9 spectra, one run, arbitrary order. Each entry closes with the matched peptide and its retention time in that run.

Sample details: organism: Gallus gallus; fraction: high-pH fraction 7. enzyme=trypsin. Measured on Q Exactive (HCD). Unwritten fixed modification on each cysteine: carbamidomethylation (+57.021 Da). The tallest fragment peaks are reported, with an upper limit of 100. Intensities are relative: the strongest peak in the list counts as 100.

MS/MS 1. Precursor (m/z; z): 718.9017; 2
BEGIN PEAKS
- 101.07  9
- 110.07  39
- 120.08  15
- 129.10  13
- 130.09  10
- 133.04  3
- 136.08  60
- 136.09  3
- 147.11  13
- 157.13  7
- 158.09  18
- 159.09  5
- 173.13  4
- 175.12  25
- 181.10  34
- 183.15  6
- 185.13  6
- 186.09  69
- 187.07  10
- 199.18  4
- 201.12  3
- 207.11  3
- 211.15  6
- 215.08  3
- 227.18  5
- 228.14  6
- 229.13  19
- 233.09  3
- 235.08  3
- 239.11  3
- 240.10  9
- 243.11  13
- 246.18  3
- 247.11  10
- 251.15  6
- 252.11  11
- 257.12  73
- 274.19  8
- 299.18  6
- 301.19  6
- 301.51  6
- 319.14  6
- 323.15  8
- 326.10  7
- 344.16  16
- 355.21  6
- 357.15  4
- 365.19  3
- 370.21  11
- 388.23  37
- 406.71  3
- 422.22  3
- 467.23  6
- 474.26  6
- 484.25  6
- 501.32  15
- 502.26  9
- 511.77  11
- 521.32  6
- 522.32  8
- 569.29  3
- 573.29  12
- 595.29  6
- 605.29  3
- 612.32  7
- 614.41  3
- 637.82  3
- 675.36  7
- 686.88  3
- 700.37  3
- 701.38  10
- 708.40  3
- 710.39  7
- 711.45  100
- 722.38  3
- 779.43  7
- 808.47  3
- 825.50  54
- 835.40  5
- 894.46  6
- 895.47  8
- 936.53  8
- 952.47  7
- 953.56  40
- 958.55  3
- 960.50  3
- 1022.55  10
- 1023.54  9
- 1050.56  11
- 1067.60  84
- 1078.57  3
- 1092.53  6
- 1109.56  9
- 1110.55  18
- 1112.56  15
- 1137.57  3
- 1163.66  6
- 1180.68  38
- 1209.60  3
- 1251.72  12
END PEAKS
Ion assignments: {"175.12": "y1 +R", "274.19": "y2 +V", "388.23": "y3 +N", "501.32": "y4 +I", "614.41": "y5 +L", "711.45": "y6 +P", "825.50": "y7 +N", "953.56": "y8 +Q", "1067.60": "y9 +N", "1180.68": "y10 +L", "1251.72": "y11 +A", "186.09": "b2 +NA", "257.12": "b3 +A", "370.21": "b4 +L", "484.25": "b5 +N", "612.32": "b6 +Q", "808.47": "y7-NH3", "936.53": "y8-NH3", "1050.56": "y9-NH3", "1163.66": "y10-NH3", "239.11": "b3-H2O", "240.10": "b3-NH3", "158.09": "a2", "229.13": "a3", "710.39": "parent-NH3++", "157.13": "internal AL-CO", "183.15": "internal PL-CO", "185.13": "internal AL", "199.18": "internal LI-CO", "211.15": "internal PL", "227.18": "internal LI", "228.14": "internal LN", "243.11": "internal NQ", "357.15": "internal NQN", "101.07": "imm(Q)"}
Leading candidate: NAALNQNPLINVR (prob. 0.99)
tR = 110.8 min

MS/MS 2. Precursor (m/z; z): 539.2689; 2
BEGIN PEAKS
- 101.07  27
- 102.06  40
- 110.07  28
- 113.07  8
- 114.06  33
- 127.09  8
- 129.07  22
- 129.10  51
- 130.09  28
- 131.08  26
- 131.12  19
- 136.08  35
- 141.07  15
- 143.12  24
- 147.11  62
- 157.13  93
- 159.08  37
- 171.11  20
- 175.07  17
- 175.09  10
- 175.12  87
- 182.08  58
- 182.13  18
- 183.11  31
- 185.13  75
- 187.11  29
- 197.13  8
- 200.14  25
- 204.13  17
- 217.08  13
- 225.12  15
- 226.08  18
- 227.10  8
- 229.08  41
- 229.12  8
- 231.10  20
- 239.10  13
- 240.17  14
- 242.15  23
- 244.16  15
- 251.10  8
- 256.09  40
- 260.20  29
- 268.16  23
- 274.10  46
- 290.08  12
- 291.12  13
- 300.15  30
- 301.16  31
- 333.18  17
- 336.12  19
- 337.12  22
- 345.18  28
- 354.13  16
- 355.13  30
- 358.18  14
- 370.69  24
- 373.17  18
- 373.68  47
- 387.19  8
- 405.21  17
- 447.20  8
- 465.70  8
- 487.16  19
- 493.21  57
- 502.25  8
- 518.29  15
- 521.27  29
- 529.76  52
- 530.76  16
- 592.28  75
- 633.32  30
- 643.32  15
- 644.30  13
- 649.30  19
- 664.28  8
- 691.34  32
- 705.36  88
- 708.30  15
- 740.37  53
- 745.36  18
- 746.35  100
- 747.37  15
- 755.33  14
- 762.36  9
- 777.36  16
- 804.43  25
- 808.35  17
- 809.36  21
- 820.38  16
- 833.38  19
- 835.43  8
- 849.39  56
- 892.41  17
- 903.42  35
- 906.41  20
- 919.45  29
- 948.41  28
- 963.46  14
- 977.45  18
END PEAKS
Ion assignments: {"147.11": "y1 +K", "204.13": "y2 +G", "333.18": "y3 +E", "493.21": "y4 +C", "592.28": "y5 +V", "705.36": "y6 +I", "804.43": "y7 +V", "919.45": "y8 +D", "159.08": "b2 +AS", "274.10": "b3 +D", "373.17": "b4 +V", "745.36": "b7 +IVC", "129.10": "y1-H2O", "130.09": "y1-NH3", "187.11": "y2-NH3", "141.07": "b2-H2O", "256.09": "b3-H2O", "131.08": "a2", "345.18": "a4", "530.76": "parent-NH3++", "102.06": "imm(E)"}
Leading candidate: ASDVIVCEGK (prob. 0.90)
tR = 49.6 min

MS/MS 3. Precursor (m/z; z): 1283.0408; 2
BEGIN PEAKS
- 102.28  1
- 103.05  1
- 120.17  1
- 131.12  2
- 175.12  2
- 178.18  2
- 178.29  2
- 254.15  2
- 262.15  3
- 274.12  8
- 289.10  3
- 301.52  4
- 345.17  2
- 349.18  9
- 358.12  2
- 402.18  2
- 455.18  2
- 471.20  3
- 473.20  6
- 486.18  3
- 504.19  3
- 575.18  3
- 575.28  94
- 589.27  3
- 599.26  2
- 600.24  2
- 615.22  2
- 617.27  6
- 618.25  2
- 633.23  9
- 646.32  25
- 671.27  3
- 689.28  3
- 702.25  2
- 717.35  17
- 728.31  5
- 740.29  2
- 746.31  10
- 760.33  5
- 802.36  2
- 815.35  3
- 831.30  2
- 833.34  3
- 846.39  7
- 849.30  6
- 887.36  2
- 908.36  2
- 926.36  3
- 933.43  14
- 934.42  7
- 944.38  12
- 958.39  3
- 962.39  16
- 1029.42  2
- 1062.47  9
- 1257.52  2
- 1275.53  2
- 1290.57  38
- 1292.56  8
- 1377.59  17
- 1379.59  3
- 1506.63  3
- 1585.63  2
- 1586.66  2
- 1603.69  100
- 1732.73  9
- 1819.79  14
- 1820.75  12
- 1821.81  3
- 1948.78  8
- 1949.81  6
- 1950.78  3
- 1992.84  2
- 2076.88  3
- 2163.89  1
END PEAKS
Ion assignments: {"175.12": "y1 +R", "262.15": "y2 +S", "349.18": "y3 +S", "575.28": "y5 +PE", "646.32": "y6 +A", "717.35": "y7 +A", "846.39": "y8 +E", "933.43": "y9 +S", "1062.47": "y10 +E", "1290.57": "y12 +PM", "1377.59": "y13 +S", "1506.63": "y14 +E", "1603.69": "y15 +P", "802.36": "y15++", "1732.73": "y16 +E", "1819.79": "y17 +S", "1948.78": "y18 +E", "2076.88": "y20 +GA", "2163.89": "y21 +S", "274.12": "b2 +IC", "345.17": "b3 +A", "402.18": "b4 +G", "617.27": "b7 +SGA", "746.31": "b8 +E", "833.34": "b9 +S", "962.39": "b10 +E", "1275.53": "b13 +PES", "1586.66": "y15-NH3", "471.20": "b5-H2O", "599.26": "b7-H2O", "728.31": "b8-H2O", "815.35": "b9-H2O", "944.38": "b10-H2O", "1257.52": "b13-H2O", "289.10": "internal CAG", "671.27": "internal PESPME"}
Leading candidate: ICAGSGAESEPESPMESEAAPESSR (prob. 0.99)
tR = 75.2 min

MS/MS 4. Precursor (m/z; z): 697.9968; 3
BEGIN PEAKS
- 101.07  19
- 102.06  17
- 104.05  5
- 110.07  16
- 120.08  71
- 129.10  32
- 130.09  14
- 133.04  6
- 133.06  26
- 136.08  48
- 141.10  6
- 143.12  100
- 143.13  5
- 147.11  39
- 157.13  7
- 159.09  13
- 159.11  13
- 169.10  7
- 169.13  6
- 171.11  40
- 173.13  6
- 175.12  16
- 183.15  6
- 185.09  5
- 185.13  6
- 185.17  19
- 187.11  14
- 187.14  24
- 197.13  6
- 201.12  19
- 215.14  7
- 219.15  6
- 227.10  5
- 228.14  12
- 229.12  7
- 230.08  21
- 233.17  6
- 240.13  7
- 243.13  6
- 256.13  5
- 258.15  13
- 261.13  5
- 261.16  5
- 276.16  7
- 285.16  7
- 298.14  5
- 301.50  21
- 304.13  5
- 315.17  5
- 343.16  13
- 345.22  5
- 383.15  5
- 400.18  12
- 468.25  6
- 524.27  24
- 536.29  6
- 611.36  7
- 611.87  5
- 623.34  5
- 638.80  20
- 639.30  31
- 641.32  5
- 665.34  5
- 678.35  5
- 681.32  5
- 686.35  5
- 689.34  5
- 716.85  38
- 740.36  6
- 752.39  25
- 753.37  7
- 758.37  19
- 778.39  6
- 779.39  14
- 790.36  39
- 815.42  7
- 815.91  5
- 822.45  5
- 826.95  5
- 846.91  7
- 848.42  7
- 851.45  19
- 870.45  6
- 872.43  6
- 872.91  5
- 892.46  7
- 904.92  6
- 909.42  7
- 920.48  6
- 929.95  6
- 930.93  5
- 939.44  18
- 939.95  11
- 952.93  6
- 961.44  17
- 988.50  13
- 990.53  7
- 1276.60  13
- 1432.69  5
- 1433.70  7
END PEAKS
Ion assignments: {"147.11": "y1 +K", "276.16": "y2 +E", "524.27": "y4 +TF", "639.30": "y5 +D", "752.39": "y6 +L", "851.45": "y7 +V", "988.50": "y8 +H", "1276.60": "y10 +CQ", "638.80": "y10++", "1432.69": "y12 +GV", "716.85": "y12++", "790.36": "y13++ +M[+15.9949]", "846.91": "y14++ +L", "961.44": "y16++ +ND", "171.11": "b2 +GL", "285.16": "b3 +N", "400.18": "b4 +D", "129.10": "y1-H2O", "130.09": "y1-NH3", "258.15": "y2-H2O", "758.37": "y13-CH4SO++", "952.93": "y16-NH3++", "383.15": "b4-NH3", "143.12": "a2", "201.12": "internal DL-CO", "228.14": "internal LN", "229.12": "internal DL", "230.08": "internal ND", "261.13": "internal LM[+15.9949]", "304.13": "internal M[+15.9949]GV", "343.16": "internal LND", "101.07": "imm(Q)", "102.06": "imm(E)", "104.05": "imm(M)", "110.07": "imm(H)", "120.08": "imm(F)", "133.04": "imm(C(cam))", "1433.70": "y12 13C"}
Leading candidate: GLNDLM[+15.9949]GVCQHVLDTFEK (prob. 0.99)
tR = 165.8 min

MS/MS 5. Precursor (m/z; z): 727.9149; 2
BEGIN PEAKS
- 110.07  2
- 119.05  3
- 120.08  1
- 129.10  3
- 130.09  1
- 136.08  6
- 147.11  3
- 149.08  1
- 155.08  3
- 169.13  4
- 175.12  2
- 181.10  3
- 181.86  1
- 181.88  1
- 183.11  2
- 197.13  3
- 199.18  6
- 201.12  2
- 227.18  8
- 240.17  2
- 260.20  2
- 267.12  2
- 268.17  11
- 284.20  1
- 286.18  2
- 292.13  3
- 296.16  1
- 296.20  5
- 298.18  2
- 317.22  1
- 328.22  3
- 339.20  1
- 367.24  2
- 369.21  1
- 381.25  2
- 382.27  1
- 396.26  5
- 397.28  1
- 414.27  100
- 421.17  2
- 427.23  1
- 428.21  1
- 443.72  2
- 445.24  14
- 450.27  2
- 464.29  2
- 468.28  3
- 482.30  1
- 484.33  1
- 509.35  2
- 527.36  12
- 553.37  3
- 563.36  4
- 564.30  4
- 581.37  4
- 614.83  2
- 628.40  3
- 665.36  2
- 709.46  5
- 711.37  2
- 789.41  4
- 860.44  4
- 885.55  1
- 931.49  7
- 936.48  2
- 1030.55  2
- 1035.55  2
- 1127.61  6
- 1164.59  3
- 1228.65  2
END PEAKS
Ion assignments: {"147.11": "y1 +K", "445.24": "y4 +PSN", "789.41": "y8", "860.44": "y9 +A", "931.49": "y10 +A", "1030.55": "y11 +V", "1127.61": "y12 +P", "564.30": "y12++", "1228.65": "y13 +T", "614.83": "y13++", "227.18": "b2 +LI", "328.22": "b3 +T", "129.10": "y1-H2O", "130.09": "y1-NH3", "427.23": "y4-H2O", "428.21": "y4-NH3", "199.18": "a2", "268.17": "internal PVA", "298.18": "internal TPV", "339.20": "internal PVAA", "369.21": "internal TPVA"}
Leading candidate: LITPVAAGSTVPSNK (prob. 0.99)
Another precursor seems to contribute: YQEVTNNLEFAK (2+, m/z 728.36): b2 292.13, b3 421.17, y8 936.48, y9 1035.55, y10 1164.59
tR = 92.4 min

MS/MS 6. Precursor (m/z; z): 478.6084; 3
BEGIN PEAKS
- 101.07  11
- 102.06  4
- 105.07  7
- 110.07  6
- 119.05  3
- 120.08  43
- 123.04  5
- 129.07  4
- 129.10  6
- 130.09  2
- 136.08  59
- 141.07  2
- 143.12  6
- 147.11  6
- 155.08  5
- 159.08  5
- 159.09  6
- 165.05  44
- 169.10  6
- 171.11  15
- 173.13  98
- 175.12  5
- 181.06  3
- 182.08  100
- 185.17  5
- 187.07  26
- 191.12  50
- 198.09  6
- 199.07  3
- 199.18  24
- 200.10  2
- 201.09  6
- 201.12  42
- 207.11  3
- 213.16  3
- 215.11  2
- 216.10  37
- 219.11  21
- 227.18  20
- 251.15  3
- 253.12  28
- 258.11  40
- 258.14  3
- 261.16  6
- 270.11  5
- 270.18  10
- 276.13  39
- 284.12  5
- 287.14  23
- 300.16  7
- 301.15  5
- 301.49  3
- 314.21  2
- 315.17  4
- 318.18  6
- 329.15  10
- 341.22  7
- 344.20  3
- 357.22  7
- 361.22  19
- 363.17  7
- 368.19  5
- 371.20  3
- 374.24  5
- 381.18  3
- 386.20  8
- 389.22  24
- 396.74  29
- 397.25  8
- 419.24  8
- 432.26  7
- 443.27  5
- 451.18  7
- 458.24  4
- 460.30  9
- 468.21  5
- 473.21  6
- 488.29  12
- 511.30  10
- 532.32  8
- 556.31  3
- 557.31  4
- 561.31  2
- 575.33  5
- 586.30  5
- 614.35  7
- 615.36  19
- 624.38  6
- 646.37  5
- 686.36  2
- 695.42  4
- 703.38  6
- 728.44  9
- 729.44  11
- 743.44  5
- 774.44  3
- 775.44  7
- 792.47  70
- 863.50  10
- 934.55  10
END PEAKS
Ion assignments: {"147.11": "y1 +K", "261.16": "y2 +N", "374.24": "y3 +L", "511.30": "y4 +H", "624.38": "y5 +L", "695.42": "y6 +A", "792.47": "y7 +P", "396.74": "y7++", "863.50": "y8 +A", "432.26": "y8++", "934.55": "y9 +A", "201.12": "b2 +SL", "314.21": "b3 +L", "129.10": "y1-H2O", "130.09": "y1-NH3", "357.22": "y3-NH3", "173.13": "a2", "258.11": "internal GEA", "300.16": "internal LGE", "329.15": "internal GEAA", "371.20": "internal LGEA", "419.24": "internal PALH", "532.32": "internal PALHL", "646.37": "internal PALHLN", "102.06": "imm(E)", "110.07": "imm(H)"}
Leading candidate: SLLGEAAPALHLNK (prob. 0.99)
tR = 123.9 min

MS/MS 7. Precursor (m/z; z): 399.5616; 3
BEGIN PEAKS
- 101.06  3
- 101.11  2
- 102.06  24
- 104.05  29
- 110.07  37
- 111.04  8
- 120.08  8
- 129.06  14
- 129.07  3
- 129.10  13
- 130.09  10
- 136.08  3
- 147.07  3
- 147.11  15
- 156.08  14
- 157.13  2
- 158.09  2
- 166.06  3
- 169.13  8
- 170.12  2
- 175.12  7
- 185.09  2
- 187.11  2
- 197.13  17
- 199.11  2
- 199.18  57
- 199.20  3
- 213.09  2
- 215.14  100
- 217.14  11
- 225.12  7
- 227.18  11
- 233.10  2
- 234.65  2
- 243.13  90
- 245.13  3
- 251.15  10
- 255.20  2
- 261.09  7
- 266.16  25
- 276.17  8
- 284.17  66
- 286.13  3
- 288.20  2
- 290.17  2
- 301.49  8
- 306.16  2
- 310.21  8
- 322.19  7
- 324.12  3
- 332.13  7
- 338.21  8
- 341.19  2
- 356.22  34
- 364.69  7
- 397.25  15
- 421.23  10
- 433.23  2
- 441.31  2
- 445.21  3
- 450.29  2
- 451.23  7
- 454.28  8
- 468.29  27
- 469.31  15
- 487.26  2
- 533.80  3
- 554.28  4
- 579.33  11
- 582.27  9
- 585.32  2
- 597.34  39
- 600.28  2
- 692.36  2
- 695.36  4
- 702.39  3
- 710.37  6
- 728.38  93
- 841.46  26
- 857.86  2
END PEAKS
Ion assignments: {"147.11": "y1 +K", "284.17": "y2 +H", "397.25": "y3 +I", "468.29": "y4 +A", "234.65": "y4++", "597.34": "y5 +E", "728.38": "y6 +M", "364.69": "y6++", "841.46": "y7 +I", "421.23": "y7++", "243.13": "b2 +IE", "356.22": "b3 +L", "469.31": "b4 +I", "129.10": "y1-H2O", "130.09": "y1-NH3", "266.16": "y2-H2O", "450.29": "y4-H2O", "579.33": "y5-H2O", "290.17": "y5-H2O++", "710.37": "y6-H2O", "225.12": "b2-H2O", "338.21": "b3-H2O", "215.14": "a2", "199.18": "internal LI-CO", "217.14": "internal IM-CO", "227.18": "internal LI", "233.10": "internal ME-CO", "245.13": "internal IM", "251.15": "internal IH", "261.09": "internal ME", "322.19": "internal AIH", "332.13": "internal MEA", "445.21": "internal IMEA", "451.23": "internal EAIH", "487.26": "internal ELIM", "101.11": "imm(K)", "102.06": "imm(E)", "104.05": "imm(M)", "110.07": "imm(H)"}
Leading candidate: IELIMEAIHK (prob. 0.99)
tR = 120.2 min

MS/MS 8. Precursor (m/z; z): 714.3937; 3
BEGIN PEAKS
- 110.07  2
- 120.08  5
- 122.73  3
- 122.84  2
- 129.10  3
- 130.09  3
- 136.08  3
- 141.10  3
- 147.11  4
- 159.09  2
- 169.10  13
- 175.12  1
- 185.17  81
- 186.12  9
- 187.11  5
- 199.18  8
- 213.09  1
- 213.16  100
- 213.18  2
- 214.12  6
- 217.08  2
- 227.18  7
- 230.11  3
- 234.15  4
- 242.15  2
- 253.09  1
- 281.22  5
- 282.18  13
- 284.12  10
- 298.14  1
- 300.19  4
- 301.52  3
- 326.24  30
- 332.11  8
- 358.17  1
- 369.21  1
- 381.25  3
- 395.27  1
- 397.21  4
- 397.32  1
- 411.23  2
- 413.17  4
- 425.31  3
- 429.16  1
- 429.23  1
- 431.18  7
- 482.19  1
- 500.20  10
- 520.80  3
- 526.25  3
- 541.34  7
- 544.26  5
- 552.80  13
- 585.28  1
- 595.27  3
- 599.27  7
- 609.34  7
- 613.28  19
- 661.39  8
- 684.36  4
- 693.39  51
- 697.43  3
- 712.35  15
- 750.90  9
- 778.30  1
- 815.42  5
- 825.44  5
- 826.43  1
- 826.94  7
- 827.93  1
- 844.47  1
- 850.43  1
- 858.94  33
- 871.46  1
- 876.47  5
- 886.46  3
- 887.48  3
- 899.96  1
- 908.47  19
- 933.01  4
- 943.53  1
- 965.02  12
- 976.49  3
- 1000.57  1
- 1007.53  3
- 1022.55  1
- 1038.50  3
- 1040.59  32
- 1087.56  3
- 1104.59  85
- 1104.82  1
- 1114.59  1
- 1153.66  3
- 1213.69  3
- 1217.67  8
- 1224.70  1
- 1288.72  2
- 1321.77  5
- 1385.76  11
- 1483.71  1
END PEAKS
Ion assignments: {"147.11": "y1 +K", "234.15": "y2 +S", "541.34": "y5 +PPL", "697.43": "y6 +R", "844.47": "y7 +M[+15.9949]", "1007.53": "y8 +Y", "1104.59": "y9 +P", "552.80": "y9++", "1217.67": "y10 +L", "609.34": "y10++", "1288.72": "y11 +A", "1385.76": "y12 +P", "693.39": "y12++", "750.90": "y13++ +D", "815.42": "y14++ +E", "858.94": "y15++ +S", "908.47": "y16++ +V", "965.02": "y17++ +I", "213.16": "b2 +VL", "326.24": "b3 +I", "425.31": "b4 +V", "129.10": "y1-H2O", "130.09": "y1-NH3", "943.53": "y8-CH4SO", "1040.59": "y9-CH4SO", "1087.56": "y9-NH3", "520.80": "y9-CH4SO++", "1321.77": "y12-CH4SO", "661.39": "y12-CH4SO++", "826.94": "y15-CH4SO++", "850.43": "y15-NH3++", "876.47": "y16-CH4SO++", "899.96": "y16-NH3++", "185.17": "a2", "397.32": "a4", "141.10": "internal PA-CO", "169.10": "internal PA", "187.11": "internal VS", "199.18": "internal LI-CO", "213.09": "internal DP", "217.08": "internal SE", "227.18": "internal LI", "282.18": "internal PAL", "284.12": "internal DPA", "300.19": "internal IVS", "332.11": "internal SED", "397.21": "internal DPAL", "413.17": "internal EDPA", "429.16": "internal SEDP", "429.23": "internal IVSE", "431.18": "internal VSED", "136.08": "imm(Y)"}
Leading candidate: VLIVSEDPALPYM[+15.9949]RPPLSK (prob. 0.99)
tR = 138.9 min

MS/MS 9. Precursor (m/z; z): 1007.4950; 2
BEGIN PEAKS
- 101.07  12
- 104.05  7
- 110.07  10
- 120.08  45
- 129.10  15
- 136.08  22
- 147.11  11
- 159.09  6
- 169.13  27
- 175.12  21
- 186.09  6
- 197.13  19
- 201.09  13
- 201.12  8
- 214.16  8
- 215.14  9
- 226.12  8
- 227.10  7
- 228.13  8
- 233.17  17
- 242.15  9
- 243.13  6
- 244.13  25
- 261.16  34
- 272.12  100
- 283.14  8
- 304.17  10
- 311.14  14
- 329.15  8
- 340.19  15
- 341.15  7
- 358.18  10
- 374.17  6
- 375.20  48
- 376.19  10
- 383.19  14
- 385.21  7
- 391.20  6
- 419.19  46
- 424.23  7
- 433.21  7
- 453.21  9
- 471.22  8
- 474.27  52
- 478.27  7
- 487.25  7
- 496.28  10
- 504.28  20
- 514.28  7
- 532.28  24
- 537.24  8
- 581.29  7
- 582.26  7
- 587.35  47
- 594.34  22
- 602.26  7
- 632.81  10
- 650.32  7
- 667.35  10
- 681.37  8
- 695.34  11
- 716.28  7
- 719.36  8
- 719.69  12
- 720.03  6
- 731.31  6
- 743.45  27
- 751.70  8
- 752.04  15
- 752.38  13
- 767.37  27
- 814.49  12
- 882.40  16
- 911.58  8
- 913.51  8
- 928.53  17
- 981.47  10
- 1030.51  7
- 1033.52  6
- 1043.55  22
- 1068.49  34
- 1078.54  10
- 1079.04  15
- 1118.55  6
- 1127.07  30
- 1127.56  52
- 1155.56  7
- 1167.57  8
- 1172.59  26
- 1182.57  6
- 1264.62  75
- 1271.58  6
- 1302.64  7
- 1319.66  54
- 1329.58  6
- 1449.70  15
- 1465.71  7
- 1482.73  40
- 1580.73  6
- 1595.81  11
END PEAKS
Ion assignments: {"147.11": "y1 +K", "261.16": "y2 +N", "375.20": "y3 +N", "474.27": "y4 +V", "587.35": "y5 +I", "743.45": "y7 +GV", "928.53": "y9 +NA", "1043.55": "y10 +D", "1172.59": "y11 +E", "1319.66": "y12 +F", "1482.73": "y13 +Y", "1595.81": "y14 +L", "272.12": "b3 +DGV", "419.19": "b4 +F", "532.28": "b5 +L", "695.34": "b6 +Y", "129.10": "y1-H2O", "358.18": "y3-NH3", "1155.56": "y11-NH3", "1302.64": "y12-NH3", "1465.71": "y13-NH3", "244.13": "a3", "391.20": "a4", "504.28": "a5", "667.35": "a6", "186.09": "internal NA", "228.13": "internal AGV", "304.17": "internal GVF", "424.23": "internal FLY", "120.08": "imm(F)", "136.08": "imm(Y)"}
Leading candidate: DGVFLYFEDNAGVIVNNK (prob. 0.95)
tR = 174.0 min